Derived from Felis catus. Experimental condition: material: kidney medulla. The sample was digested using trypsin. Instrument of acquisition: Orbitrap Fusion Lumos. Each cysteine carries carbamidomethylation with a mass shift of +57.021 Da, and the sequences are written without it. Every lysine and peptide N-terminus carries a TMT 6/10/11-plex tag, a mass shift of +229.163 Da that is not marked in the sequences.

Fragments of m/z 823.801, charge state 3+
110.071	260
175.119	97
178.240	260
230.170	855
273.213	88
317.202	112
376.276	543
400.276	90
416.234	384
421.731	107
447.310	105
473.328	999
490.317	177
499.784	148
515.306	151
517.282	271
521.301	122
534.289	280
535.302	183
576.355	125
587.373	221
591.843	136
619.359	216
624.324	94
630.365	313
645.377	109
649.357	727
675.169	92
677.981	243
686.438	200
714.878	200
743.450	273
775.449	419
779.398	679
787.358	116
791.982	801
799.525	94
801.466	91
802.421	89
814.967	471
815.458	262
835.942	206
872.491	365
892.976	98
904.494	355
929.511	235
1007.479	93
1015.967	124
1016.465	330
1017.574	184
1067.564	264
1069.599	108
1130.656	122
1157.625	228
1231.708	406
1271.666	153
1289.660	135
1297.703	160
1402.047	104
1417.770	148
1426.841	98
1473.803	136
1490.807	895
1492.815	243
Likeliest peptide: RLQEQNAIDMEIIVNPK
Match probability: 99%
Other possibilities: none close
Modifications: only the fixed ones
Monoisotopic mass: 2468.3827 Da
Explained intensity: 33%
Bond coverage: 11 of 16
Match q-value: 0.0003
Protein: UTP--glucose-1-phosphate uridylyltransferase (UGP2, A0ABI7VS35)
Measured neutral mass: 2468.381 Da
Residues the ladder does not order: R1-N6
Annotation: 230.170 cleaved tag, 376.276 y1, 473.328 y2, 499.784 b6++, 535.302 b7++, 587.373 y3, 591.843 b8++, 649.357 b9++, 686.438 y4, 714.878 b10++, 779.398 b11++, 799.525 y5, 835.942 b12++, 1069.599 b7, 1297.703 b9